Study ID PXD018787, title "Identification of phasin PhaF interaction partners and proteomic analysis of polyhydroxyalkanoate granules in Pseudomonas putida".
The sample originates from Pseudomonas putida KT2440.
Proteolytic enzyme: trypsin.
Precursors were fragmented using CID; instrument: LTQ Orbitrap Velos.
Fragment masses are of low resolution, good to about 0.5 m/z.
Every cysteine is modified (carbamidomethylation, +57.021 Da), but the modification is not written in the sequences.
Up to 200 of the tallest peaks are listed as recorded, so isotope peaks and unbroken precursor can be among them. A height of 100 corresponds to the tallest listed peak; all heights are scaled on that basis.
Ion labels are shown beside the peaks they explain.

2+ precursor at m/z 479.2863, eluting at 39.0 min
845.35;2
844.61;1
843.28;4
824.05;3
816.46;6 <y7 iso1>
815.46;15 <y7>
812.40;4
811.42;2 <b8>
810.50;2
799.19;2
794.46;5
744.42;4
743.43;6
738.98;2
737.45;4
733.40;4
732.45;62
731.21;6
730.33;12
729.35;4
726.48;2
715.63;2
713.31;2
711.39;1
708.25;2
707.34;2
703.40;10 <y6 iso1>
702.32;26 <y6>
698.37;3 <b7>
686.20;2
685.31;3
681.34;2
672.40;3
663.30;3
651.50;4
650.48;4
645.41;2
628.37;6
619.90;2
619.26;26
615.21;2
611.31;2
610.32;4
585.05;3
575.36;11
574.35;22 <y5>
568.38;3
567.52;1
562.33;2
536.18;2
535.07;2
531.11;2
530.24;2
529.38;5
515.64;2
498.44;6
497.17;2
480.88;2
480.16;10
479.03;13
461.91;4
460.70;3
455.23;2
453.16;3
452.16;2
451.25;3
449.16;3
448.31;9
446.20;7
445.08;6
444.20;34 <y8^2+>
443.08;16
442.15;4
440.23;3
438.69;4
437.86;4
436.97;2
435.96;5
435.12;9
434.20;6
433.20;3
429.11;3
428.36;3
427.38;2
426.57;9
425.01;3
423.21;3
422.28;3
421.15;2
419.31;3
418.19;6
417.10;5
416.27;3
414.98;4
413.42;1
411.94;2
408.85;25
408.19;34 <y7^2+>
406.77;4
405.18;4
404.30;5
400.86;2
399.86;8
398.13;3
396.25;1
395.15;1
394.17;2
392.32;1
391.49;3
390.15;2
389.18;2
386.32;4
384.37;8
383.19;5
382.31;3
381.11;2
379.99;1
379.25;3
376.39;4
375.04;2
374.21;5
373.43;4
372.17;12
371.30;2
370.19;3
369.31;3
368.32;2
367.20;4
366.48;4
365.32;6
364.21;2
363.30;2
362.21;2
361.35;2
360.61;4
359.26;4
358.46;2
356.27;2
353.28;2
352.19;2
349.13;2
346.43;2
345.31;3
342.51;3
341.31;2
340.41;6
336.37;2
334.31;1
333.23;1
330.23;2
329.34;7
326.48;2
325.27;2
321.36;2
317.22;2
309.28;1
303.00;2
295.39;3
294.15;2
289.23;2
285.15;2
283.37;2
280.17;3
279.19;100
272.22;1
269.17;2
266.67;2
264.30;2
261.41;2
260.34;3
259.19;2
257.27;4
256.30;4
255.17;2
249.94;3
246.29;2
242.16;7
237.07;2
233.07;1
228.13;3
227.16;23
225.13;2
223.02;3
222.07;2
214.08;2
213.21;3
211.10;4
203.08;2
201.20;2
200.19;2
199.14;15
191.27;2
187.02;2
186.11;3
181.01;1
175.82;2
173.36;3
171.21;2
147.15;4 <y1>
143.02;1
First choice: AALQNSILK
Probability: 0.99
Molecular formula: C42H76N12O13
Monoisotopic mass: 956.5655 Da
Mass error: -7.8 ppm
Cleavages seen: 6 of 8
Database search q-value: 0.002
Protein's organism: Pseudomonas putida
Residues whose order the peaks leave open: N5-I7